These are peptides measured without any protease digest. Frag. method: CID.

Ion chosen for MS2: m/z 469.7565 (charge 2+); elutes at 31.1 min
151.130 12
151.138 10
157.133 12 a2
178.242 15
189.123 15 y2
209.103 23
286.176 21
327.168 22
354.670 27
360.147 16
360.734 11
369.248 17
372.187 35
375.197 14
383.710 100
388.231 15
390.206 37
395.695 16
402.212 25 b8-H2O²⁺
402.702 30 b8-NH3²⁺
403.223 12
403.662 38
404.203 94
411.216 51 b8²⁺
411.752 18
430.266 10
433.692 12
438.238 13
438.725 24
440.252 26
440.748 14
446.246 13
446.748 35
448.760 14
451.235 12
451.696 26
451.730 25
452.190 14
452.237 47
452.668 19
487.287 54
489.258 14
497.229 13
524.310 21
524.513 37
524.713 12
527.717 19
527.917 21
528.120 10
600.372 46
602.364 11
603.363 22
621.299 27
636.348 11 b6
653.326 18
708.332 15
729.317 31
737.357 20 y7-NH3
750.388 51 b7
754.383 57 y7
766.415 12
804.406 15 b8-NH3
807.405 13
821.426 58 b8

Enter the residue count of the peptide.
Length: 9 residues.

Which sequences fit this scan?
ALSNHLNAV, very high, 99%

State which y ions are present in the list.
y2 and y7.